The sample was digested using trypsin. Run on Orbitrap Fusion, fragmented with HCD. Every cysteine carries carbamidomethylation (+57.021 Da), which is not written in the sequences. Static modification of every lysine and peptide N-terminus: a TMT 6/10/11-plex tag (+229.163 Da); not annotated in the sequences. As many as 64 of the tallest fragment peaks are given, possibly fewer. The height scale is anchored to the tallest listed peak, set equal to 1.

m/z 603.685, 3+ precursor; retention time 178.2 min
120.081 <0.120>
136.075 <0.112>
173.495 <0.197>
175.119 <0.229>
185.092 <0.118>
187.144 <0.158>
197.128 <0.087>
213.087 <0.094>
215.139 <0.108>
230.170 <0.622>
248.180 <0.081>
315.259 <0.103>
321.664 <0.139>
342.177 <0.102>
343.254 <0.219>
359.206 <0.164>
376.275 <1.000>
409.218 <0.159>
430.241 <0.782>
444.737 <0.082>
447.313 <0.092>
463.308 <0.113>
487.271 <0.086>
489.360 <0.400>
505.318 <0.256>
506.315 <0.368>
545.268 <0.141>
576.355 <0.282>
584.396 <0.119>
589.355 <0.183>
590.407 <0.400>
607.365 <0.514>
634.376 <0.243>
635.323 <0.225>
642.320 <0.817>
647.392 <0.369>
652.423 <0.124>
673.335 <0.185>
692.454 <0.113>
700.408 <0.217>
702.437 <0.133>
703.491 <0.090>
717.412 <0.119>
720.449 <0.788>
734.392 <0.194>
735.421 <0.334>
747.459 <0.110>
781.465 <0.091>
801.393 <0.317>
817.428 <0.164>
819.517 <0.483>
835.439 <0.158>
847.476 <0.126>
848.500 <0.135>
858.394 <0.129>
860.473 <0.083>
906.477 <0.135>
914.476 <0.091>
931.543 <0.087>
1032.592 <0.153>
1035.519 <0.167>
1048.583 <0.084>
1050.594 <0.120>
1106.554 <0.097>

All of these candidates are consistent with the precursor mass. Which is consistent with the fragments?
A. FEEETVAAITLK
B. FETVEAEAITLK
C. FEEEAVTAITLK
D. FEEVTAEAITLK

(D)
Tally of matched b and y ions: 7 for A, 8 for B, 7 for C and 10 for D.

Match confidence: 99%
Ion assignments: {"376.275": "y1", "230.170": "whole tag", "489.360": "y2", "590.407": "y3", "635.323": "b3", "734.392": "b4", "1035.519": "b7", "817.428": "b5-H2O", "835.439": "b5", "906.477": "b6", "120.081": "Imm-F", "1106.554": "b8", "703.491": "y4"}